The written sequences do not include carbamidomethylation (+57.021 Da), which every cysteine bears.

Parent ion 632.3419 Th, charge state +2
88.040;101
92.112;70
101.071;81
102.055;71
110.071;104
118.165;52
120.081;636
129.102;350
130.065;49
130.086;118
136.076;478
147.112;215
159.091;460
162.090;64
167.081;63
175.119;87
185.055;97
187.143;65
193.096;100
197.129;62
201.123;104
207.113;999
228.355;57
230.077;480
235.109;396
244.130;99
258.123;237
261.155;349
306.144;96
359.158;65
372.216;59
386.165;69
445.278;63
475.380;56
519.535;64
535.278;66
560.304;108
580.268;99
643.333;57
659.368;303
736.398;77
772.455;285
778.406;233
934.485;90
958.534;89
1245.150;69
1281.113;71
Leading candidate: SFAWLVDAINK
Estimated confidence: very strong, 99%
Not ruled out: none found
Modified residues: none; Calculated mass: 1262.6659 Da; Bonds covered: 8 of 10; Protein: Uncharacterized protein (MEDL_41533, A0A8S3T428); Protein positions: 191-201; Precursor neutral mass: 1262.669 Da; Residues the ladder does not order: S1-F2, A8-I9
Identified fragments:
88.040;101 = immonium D
92.112;70 = ?
101.071;81 = ?
102.055;71 = ?
110.071;104 = ?
118.165;52 = ?
120.081;636 = immonium F
129.102;350 = y1-H2O
130.065;49 = ?
130.086;118 = y1-NH3
136.076;478 = ?
147.112;215 = y1
159.091;460 = immonium W
162.090;64 = ?
167.081;63 = ?
175.119;87 = ?
185.055;97 = ?
187.143;65 = ?
193.096;100 = ?
197.129;62 = ?
201.123;104 = ?
207.113;999 = a2
228.355;57 = ?
230.077;480 = ?
235.109;396 = b2
244.130;99 = y2-NH3
258.123;237 = AW internal
261.155;349 = y2
306.144;96 = b3
359.158;65 = ?
372.216;59 = ?
386.165;69 = ?
445.278;63 = y4
475.380;56 = ?
519.535;64 = ?
535.278;66 = ?
560.304;108 = y5
580.268;99 = ?
643.333;57 = ?
659.368;303 = y6
736.398;77 = ?
772.455;285 = y7
778.406;233 = ?
934.485;90 = ?
958.534;89 = y8
1245.150;69 = ?
1281.113;71 = ?

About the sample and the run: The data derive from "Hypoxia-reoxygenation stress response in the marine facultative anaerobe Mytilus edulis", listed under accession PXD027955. The analysed material came from Mytilus edulis. Recorded for this sample: material: digestive gland mitochondria; extract: phosphoprotein enrichment; treatment: hypoxia-reoxygenation (10 min anoxia, 15 min reoxygenation). Proteolytic enzyme: trypsin. The instrument was Q Exactive.